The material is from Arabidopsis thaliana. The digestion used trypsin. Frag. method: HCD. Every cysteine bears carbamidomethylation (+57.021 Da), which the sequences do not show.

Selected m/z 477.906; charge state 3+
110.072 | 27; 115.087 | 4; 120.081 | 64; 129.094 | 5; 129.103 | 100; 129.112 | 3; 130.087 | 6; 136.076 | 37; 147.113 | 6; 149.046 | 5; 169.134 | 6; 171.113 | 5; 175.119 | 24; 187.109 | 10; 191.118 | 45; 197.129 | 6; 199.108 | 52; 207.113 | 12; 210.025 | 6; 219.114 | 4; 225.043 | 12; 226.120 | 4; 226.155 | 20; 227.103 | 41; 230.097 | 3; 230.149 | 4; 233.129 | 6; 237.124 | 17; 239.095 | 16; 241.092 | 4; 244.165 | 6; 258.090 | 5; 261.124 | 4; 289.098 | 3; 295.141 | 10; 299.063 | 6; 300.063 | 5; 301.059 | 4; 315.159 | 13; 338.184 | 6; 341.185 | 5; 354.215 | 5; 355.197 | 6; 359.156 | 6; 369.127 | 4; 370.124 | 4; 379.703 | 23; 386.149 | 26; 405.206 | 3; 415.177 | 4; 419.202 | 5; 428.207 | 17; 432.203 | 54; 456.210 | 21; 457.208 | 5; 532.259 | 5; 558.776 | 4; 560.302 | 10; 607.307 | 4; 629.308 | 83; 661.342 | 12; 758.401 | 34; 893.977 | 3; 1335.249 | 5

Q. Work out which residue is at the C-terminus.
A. Arginine, symbol R.

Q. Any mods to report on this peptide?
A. No, none.

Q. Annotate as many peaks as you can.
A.
* 175.119 = y1
* 432.203 = y3
* 560.302 = y4
* 661.342 = y5
* 758.401 = y6
* 379.703 = y6++
* 558.776 = y9++
* 607.307 = y10++
* 405.206 = y10+++
* 219.114 = b2
* 629.308 = b11++
* 415.177 = y3-NH3
* 428.207 = y7-H2O++
* 191.118 = a2
* 341.185 = internal-PKD
* 359.156 = internal-KDD
* 456.210 = internal-PKDD
* 120.081 = imm F
* 129.112 = imm R

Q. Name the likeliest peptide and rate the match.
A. AFPKDDPTKPCR, secure